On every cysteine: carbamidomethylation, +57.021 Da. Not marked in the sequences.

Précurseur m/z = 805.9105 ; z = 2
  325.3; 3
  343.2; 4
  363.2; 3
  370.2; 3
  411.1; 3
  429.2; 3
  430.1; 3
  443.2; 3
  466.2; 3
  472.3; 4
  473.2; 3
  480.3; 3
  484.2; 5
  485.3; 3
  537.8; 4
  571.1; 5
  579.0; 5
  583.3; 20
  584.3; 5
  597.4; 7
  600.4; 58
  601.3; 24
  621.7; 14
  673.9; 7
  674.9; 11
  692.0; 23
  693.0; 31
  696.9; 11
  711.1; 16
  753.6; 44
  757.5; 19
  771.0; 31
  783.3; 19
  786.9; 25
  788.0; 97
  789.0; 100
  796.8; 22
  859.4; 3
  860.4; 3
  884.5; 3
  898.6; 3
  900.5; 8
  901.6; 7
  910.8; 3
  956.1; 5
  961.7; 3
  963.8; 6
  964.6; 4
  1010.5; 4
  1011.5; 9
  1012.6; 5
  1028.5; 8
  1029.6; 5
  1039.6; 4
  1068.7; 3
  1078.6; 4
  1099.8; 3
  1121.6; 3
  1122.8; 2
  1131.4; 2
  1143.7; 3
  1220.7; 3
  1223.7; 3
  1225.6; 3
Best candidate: (+27.99)-LLDNVQANDPAREK, probability 40%
Precursor neutral mass: 1609.806 Da
Fragment matches:
600.4: y5
900.5: y8
1028.5: y9
621.7: y11++
370.2: b3
484.2: b4
583.3: b5
1011.5: b9
1010.5: y9-H2O
1223.7: y11-H2O
466.2: b4-H2O
796.8: prec-H2O++
584.3: b5 13C
601.3: y5 13C
1012.6: b9 13C
1029.6: y9 13C

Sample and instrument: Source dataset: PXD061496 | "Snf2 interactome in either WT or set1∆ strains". The sample was sourced from Saccharomyces cerevisiae. Sample conditions: material: Snf2-GFP affinity purification; extract: GFP nanobody pull-down, in-gel trypsin digest. Protein cleavage by trypsin. Acquisition was done on Orbitrap Fusion. Fragments were measured at unit resolution, so match them within 0.5 m/z.